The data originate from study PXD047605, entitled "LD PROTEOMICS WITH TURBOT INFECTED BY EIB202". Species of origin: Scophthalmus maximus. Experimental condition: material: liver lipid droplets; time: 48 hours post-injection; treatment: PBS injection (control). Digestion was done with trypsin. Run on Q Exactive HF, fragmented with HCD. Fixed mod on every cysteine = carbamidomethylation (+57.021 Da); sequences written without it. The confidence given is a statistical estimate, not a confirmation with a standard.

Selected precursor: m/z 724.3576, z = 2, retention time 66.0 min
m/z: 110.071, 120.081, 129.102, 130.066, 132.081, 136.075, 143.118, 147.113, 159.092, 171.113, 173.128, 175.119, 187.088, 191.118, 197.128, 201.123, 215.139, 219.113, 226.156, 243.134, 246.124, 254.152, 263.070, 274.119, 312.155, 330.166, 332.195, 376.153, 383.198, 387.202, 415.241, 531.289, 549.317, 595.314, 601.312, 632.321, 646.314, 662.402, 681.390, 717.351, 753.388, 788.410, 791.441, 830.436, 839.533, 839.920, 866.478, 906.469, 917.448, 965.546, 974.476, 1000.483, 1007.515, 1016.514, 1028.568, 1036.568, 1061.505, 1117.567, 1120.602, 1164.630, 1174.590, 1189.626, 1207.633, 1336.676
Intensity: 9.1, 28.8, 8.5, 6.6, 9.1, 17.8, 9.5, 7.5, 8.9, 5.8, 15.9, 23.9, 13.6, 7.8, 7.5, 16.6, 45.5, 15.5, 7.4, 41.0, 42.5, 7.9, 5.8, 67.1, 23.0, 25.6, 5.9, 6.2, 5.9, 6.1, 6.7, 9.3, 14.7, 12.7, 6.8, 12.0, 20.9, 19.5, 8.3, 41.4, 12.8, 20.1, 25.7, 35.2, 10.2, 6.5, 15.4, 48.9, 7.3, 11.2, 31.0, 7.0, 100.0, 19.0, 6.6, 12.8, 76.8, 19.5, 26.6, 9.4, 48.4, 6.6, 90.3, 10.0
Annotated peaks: 175.12 is y1 +R, 632.32 is y4 +FFY, 788.41 is y6 +GV, 917.45 is y7 +E, 974.48 is y8 +G, 1061.51 is y9 +S, 1174.59 is y10 +L, 274.12 is b2 +SW, 387.20 is b3 +L, 246.12 is a2, 120.08 is imm(F), 136.08 is imm(Y), 159.09 is imm(W)
Possible identities:
- SWLSGEGVFFYR (99%)
Calculated mass: 1446.6932 Da; Error: +5.1 ppm; Matched intensity: 30%; Measured neutral mass: 1446.701 Da; Order not shown by the fragments: S1-W2, G7-V8, F9-Y11